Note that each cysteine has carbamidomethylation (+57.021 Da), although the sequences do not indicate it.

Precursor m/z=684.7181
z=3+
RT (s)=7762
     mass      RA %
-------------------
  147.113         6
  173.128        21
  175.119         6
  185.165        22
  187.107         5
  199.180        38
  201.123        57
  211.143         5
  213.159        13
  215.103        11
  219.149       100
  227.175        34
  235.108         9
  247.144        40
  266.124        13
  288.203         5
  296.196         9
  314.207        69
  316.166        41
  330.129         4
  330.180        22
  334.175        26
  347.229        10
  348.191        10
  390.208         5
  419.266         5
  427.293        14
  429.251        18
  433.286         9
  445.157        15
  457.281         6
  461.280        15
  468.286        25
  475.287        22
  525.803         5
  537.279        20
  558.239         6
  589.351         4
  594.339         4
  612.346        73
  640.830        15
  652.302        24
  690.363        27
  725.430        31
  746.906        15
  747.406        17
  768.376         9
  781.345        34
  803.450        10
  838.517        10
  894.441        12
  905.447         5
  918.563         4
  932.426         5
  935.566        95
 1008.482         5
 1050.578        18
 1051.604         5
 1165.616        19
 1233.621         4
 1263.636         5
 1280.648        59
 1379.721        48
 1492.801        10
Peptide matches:
  VFSLLIVDDDPLIHQSLK, confident
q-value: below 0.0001
Residues the ladder does not order: V1-F2, S16-L17
Explained peaks: 147.113 is y1 | 173.128 is int SL-CO | 185.165 is int IV-CO | 187.107 is int VD-CO | 199.180 is int LL-CO | 201.123 is int SL | 211.143 is int PL | 213.159 is int IV | 215.103 is int VD | 219.149 is a2 | 227.175 is int LL | 235.108 is int FS | 247.144 is b2 | 266.124 is int HQ | 296.196 is int SLL-H2O | 314.207 is int SLL | 316.166 is b3-H2O | 330.129 is int VDD | 330.180 is int FSL-H2O | 334.175 is b3 | 347.229 is y3 | 348.191 is int FSL | 427.293 is int SLLI | 429.251 is b4-H2O | 445.157 is int VDDD | 457.281 is y4-H2O | 461.280 is int FSLL | 468.286 is y8²⁺ | 475.287 is y4 | 525.803 is y9²⁺ | 594.339 is y5-H2O | 612.346 is y5 | 640.830 is y11²⁺ | 690.363 is y12²⁺ | 725.430 is y6 | 746.906 is y13²⁺ | 747.406 is y13²⁺+i | 803.450 is y14²⁺ | 838.517 is y7 | 935.566 is y8 | 1165.616 is y10 | 1263.636 is y11-NH3 | 1280.648 is y11 | 1379.721 is y12 | 1492.801 is y13

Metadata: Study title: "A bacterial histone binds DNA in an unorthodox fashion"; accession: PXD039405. Sample conditions: organism: Bdellovibrio bacteriovorus; material: cells; extract: whole cell extract; method: Q Exactive, HCD, 120 min gradient. Protein digestion was performed with trypsin. Method used for fragmentation: HCD.